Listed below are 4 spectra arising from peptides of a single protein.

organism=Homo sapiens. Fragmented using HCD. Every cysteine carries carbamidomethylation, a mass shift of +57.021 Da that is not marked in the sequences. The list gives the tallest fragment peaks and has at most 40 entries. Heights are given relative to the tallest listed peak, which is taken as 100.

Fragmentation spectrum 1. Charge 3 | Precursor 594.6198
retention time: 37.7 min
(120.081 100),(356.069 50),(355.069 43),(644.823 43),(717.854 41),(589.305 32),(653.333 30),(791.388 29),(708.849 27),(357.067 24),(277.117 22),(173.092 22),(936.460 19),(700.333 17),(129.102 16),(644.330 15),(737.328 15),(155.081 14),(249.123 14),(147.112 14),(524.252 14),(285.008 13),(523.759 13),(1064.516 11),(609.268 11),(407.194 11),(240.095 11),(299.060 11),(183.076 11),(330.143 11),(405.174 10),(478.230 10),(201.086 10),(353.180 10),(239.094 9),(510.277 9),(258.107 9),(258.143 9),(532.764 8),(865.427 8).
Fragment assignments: 737.328 = y(6); 865.427 = y(7) +K; 936.460 = y(8) +A; 1064.516 = y(9) +Q; 532.764 = y(9)++; 589.305 = y(10)++ +L; 653.333 = y(11)++ +Q; 717.854 = y(12)++ +E; 791.388 = y(13)++ +F; 201.086 = b(2) +EA; 523.759 = y(9)-H2O++; 524.252 = y(9)-NH3++; 644.330 = y(11)-H2O++; 644.823 = y(11)-NH3++; 708.849 = y(12)-H2O++; 183.076 = b(2)-H2O; 330.143 = b(3)-H2O; 700.333 = b(6)-H2O; 173.092 = a(2); 240.095 = int. EQ-H2O; 249.123 = int. FE-CO; 258.107 = int. EQ; 277.117 = int. FE; 405.174 = int. FEQ; 120.081 = Imm-F
Sequence: EAFEQLQAKKQMAME
Estimated probability: 99%

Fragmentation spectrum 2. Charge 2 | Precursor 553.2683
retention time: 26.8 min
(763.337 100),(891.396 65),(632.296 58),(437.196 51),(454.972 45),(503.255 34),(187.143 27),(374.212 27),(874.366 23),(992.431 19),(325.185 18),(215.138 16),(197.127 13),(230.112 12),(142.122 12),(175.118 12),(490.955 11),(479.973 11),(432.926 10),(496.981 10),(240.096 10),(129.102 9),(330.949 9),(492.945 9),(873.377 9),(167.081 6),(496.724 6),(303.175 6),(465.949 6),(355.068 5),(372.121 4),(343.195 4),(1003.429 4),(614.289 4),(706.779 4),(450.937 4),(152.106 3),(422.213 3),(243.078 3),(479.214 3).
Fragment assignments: 175.118 = y(1) +R; 303.175 = y(2) +Q; 374.212 = y(3) +A; 503.255 = y(4) +E; 632.296 = y(5) +E; 763.337 = y(6) +M; 891.396 = y(7) +Q; 496.724 = y(8)++ +T; 215.138 = b(2) +LT; 343.195 = b(3) +Q; 614.289 = y(5)-H2O; 873.377 = y(7)-H2O; 874.366 = y(7)-NH3; 437.196 = y(7)-H2O++; 197.127 = b(2)-H2O; 325.185 = b(3)-H2O; 187.143 = a(2); 230.112 = int. TQ
Sequence: LTQMEEAQR
Estimated probability: 99%

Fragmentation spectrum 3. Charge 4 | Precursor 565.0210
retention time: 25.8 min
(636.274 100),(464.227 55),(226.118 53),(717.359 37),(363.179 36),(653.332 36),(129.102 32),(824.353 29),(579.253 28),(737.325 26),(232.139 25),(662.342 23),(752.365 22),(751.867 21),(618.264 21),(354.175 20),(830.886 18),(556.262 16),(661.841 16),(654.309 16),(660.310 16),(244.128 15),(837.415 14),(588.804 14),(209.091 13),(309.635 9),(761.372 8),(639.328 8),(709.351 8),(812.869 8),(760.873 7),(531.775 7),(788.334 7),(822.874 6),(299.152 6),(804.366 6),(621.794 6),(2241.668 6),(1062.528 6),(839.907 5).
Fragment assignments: 232.139 = y(2) +GR; 363.179 = y(3) +M; 464.227 = y(4) +T; 579.253 = y(5) +D; 636.274 = y(6) +G; 737.325 = y(7) +T; 824.353 = y(8) +S; 830.886 = y(15)++; 244.128 = b(2) +DK; 299.152 = b(5)++ +PQQ; 588.804 = b(10)++; 653.332 = b(11)++ +E; 717.359 = b(12)++ +Q; 760.873 = b(13)++ +S; 839.907 = b(15)++ +TG; 618.264 = y(6)-H2O; 309.635 = y(6)-H2O++; 226.118 = b(2)-H2O; 751.867 = b(13)-H2O++; 752.365 = b(13)-NH3++; 354.175 = int. PQQ; 761.372 = b(13)++ 13C
Sequence: DKPQQPTRPQEQSTGDTMGR
Estimated probability: 98%

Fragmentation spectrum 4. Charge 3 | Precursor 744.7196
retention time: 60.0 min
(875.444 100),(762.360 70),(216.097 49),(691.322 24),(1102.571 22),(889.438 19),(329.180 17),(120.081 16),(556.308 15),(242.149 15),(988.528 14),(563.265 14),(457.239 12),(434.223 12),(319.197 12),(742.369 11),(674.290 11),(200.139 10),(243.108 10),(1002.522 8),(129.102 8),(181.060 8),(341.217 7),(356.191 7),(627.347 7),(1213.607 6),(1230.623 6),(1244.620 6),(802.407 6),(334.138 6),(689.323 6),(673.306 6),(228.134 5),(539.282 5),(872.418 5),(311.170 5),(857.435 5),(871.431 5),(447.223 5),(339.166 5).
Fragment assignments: 319.197 = y(3) +TAK; 434.223 = y(4) +D; 563.265 = y(5) +E; 691.322 = y(6) +Q; 762.360 = y(7) +A; 875.444 = y(8) +L; 988.528 = y(9) +I; 1102.571 = y(10) +N; 1230.623 = y(11) +Q; 216.097 = b(2) +SQ; 329.180 = b(3) +L; 457.239 = b(4) +Q; 556.308 = b(5) +V; 627.347 = b(6) +A; 742.369 = b(7) +D; 889.438 = b(8) +F; 1002.522 = b(9) +L; 1244.620 = b(11) +QN; 129.102 = y(1)-H2O; 200.139 = y(2)-H2O; 673.306 = y(6)-H2O; 674.290 = y(6)-NH3; 857.435 = y(8)-H2O; 1213.607 = y(11)-NH3; 311.170 = b(3)-H2O; 539.282 = b(5)-NH3; 871.431 = b(8)-H2O; 872.418 = b(8)-NH3; 228.134 = int. QV; 242.149 = int. QL; 243.108 = int. QN; 334.138 = int. ADF; 341.217 = int. LQV; 356.191 = int. LQN; 447.223 = int. ADFL; 120.081 = Imm-F
Sequence: SQLQVADFLQNILAQEDTAK
Estimated probability: 99%

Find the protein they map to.
Outer kinetochore KNL1 complex subunit ZWINT (ZWINT, O95229).

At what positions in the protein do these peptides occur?
SQLQVADFLQNILAQEDTAK (55-74), LTQMEEAQR (118-126), EAFEQLQAKKQMAME (133-147), DKPQQPTRPQEQSTGDTMGR (238-257).

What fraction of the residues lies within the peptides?
Covered: 64 of 277 residues = 23%.